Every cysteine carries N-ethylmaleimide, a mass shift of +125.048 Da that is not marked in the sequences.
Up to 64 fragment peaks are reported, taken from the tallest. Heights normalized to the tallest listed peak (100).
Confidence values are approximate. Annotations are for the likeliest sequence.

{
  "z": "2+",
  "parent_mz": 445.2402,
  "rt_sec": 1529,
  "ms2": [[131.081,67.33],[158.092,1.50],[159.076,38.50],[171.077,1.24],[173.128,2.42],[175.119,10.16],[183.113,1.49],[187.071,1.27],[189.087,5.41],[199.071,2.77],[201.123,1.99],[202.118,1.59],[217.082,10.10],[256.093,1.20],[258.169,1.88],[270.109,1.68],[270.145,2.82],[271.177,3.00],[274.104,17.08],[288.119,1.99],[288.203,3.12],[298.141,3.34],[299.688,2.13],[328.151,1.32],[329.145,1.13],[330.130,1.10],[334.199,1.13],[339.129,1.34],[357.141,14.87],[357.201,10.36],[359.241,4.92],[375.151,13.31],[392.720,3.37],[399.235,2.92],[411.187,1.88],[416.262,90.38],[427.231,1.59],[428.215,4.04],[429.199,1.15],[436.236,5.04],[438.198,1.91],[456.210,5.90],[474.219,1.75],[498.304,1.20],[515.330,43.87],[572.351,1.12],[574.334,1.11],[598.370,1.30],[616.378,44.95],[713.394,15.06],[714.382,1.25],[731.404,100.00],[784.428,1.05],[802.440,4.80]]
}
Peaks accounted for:
175.12: y1 +R
288.20: y2 +I
359.24: y3 +A
416.26: y4 +G
515.33: y5 +V
258.17: y5++
616.38: y6 +T
731.40: y7 +D
802.44: y8 +A
159.08: b2 +SA
274.10: b3 +D
375.15: b4 +T
474.22: b5 +V
158.09: y1-NH3
271.18: y2-NH3
399.24: y4-NH3
498.30: y5-NH3
598.37: y6-H2O
299.69: y6-H2O++
713.39: y7-H2O
714.38: y7-NH3
357.20: y7-H2O++
784.43: y8-H2O
392.72: y8-H2O++
256.09: b3-H2O
357.14: b4-H2O
456.21: b5-H2O
131.08: a2
436.24: p-H2O++
173.13: internal TV-CO
183.11: internal TV-H2O
187.07: internal AD
189.09: internal DT-CO
199.07: internal DT-H2O
201.12: internal TV
217.08: internal DT
270.11: internal ADT-H2O
288.12: internal ADT
Best match: SADTVGAIR, probability 99%
Modified residues: none
Elemental formula: C36H64N12O14
Precursor error: -0.7 ppm
Intensity explained: 95%
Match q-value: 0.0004
Precursor neutral mass: 888.466 Da
Residues whose order the peaks leave open: none

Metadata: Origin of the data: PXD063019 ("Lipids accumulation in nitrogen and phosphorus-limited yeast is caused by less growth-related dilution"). Species listed for the study: Yarrowia lipolytica and Rhodotorula toruloides. Sample details: strain: IFO0880; material: cells; method: label-free data-dependent acquisition, Orbitrap Fusion Lumos. The sample was digested using trypsin. Which fragmentation method? HCD.